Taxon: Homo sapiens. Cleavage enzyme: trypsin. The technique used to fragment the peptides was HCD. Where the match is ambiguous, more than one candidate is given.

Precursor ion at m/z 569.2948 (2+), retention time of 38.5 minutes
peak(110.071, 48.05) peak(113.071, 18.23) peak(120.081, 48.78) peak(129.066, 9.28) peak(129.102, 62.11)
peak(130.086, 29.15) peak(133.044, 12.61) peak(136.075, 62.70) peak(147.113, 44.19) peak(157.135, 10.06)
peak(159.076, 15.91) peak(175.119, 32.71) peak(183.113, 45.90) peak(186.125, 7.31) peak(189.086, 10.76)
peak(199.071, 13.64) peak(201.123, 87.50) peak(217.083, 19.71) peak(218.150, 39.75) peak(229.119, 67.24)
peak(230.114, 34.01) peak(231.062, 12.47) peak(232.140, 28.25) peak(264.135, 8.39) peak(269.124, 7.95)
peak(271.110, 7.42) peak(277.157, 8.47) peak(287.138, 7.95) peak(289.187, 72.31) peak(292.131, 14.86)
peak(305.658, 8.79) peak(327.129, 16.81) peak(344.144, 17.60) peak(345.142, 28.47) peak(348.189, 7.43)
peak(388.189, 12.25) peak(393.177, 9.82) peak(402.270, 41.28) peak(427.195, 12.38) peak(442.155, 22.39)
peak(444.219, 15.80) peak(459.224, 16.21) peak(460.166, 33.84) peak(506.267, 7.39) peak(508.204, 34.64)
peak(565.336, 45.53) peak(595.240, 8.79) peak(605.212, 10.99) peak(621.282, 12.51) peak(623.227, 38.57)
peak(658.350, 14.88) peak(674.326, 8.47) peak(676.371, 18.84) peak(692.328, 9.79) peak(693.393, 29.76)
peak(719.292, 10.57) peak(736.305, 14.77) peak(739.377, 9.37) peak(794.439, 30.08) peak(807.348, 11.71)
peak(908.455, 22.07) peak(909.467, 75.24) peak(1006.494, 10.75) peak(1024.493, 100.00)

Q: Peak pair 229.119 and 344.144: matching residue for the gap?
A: The observed gap, 115.025, agrees with the residue mass of aspartate (D), 115.027.

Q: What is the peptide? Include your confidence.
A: IDDTQYLAAK
Estimated probability: 0.99
Alternative assignments: n/a

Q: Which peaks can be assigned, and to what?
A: 129.102 y1-H2O | 130.086 y1-NH3 | 136.075 Imm-Y | 147.113 y1 | 189.086 int(DT-CO) | 199.071 int(DT-H2O) | 201.123 a2 | 217.083 int(DT) | 218.150 y2 | 229.119 b2 | 230.114 int(TQ) | 231.062 int(DD) | 264.135 int(QY-CO) | 289.187 y3 | 292.131 int(QY) | 327.129 int(DTQ-H2O) | 344.144 b3 | 345.142 int(DTQ) | 348.189 int(YLA) | 393.177 int(TQY) | 402.270 y4 | 460.166 int(DDTQ) | 508.204 int(DTQY) | 565.336 y5 | 676.371 y6-NH3 | 693.393 y6 | 719.292 b6-NH3 | 794.439 y7 | 909.467 y8 | 1006.494 y9-H2O | 1024.493 y9

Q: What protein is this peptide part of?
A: Beta-Ala-His dipeptidase (CNDP1, Q96KN2), residues 422 to 431.

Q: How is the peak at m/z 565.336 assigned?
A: The peak at m/z 565.336 comes from y5, that is, the last 5 residues (YLAAK), charge 1+.

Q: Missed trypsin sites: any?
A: No, none.